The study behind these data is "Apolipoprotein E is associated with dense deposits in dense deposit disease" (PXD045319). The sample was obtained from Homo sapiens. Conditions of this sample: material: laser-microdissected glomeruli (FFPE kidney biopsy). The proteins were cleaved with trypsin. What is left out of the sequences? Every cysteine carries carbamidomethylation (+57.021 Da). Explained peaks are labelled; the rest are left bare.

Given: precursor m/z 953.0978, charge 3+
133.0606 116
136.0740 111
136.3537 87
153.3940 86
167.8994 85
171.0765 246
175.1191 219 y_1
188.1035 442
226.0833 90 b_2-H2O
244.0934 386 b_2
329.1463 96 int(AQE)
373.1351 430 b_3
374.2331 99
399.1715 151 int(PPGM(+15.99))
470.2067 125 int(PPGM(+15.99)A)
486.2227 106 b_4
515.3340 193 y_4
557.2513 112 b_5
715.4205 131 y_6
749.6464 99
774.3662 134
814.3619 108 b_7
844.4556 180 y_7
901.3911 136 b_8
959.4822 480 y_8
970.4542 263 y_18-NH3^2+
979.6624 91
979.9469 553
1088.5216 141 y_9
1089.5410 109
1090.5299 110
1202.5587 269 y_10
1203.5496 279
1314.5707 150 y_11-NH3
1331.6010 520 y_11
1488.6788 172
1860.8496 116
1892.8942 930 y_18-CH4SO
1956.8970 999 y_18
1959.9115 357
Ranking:
  DQELAQESPPGM(+15.99)AGVENEDEAELNLR (confidence 98%)
PTMs: oxidation on M12
Chemical formula: C116H185N33O49S
Share of listed intensity explained: 65%
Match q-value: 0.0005
From protein: Nestin (NES, P48681)
Position in protein: 958-983
Taxon: Homo sapiens
Stretches of unproven order: D1-Q2, Q6-E7, P9-V15, A21-E22, L23-L25